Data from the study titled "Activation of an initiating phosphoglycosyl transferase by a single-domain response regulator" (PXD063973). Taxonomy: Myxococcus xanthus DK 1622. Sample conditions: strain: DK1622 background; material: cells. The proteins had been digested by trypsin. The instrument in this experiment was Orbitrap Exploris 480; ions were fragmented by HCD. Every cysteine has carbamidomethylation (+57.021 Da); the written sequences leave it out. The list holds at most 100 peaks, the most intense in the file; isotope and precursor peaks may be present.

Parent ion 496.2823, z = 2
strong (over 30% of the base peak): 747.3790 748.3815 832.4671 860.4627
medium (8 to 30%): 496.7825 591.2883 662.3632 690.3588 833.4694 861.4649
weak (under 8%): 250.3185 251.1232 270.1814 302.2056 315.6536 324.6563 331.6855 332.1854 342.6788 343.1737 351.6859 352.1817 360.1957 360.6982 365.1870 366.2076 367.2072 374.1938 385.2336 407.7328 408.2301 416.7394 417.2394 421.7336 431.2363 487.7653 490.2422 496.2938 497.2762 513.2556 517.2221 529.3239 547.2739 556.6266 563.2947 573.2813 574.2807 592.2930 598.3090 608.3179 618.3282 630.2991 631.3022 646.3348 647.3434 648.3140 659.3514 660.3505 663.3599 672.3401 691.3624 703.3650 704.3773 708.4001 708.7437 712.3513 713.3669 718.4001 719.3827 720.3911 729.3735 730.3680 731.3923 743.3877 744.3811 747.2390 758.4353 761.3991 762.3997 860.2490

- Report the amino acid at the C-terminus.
  That is leucine or isoleucine (L/I).

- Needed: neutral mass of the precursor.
  The m/z less the proton mass (1.00728), all multiplied by 2, is 990.550 Da.

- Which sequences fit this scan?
  GREFTVGLL 99%

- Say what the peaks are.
  747.3790 b7; 860.4627 b8; 832.4671 a8; 748.3815 b7 isotope; 861.4649 b8 isotope; 690.3588 b6; 833.4694 a8 isotope; 662.3632 a6; 591.2883 b5; 719.3827 a7; 691.3624 b6 isotope; 573.2813 b5-H2O; 365.1870 b7-H2O++; 563.2947 a5; 729.3735 b7-H2O; 490.2422 b4; 720.3911 a7 isotope; 374.1938 b7++; 343.1737 b3; 592.2930 b5 isotope; 574.2807 b5-H2O isotope; 302.2056 y3; 270.1814 internal VGL; 421.7336 b8-H2O++; 487.7653 parent-NH3++

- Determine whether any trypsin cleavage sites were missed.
  The chain stayed uncut after R2, which makes 1.

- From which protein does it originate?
  D-alanine-D-alanine ligase family protein (MXAN_4097, Q1D4Z8), residues 539 to 547.